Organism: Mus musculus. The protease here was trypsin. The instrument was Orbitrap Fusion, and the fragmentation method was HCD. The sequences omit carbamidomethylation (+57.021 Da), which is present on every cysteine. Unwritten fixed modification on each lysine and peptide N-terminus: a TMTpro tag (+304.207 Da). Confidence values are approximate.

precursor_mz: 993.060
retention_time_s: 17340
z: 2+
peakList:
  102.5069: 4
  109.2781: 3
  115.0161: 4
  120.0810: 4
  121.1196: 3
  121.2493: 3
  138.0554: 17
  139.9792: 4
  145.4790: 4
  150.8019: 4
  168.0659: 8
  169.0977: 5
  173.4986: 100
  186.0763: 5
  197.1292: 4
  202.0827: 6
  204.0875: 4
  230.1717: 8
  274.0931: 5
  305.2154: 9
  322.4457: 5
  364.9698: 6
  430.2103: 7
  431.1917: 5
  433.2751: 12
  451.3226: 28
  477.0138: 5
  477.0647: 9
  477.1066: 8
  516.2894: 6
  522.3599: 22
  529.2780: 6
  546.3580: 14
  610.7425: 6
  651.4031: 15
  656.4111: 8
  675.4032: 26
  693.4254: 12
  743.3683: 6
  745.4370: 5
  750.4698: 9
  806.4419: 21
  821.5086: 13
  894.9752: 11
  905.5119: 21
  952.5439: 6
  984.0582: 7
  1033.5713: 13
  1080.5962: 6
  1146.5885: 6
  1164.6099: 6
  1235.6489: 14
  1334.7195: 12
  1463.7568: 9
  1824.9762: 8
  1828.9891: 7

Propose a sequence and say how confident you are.
GALEMVQMAVEAK
Confidence in the match: 0.99

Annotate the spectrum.
305.2154  tag ion
430.2103  int(VQMA)
433.2751  b2
451.3226  y1
522.3599  y2
546.3580  b3
651.4031  y3
675.4032  b4
750.4698  y4
806.4419  b5
821.5086  y5
905.5119  b6
952.5439  y6
984.0582  precursor-18(2+)
1033.5713  b7
1164.6099  b8
1235.6489  b9
1334.7195  b10
1463.7568  b11

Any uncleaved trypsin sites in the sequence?
No missed cleavages.

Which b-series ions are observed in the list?
b2, b3, b4, b5, b6, b7, b8, b9, b10 and b11.

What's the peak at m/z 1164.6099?
At m/z 1164.6099: b8, corresponding to the first 8 residues (GALEMVQM), charge 1+.

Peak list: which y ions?
y1, y2, y3, y4, y5 and y6.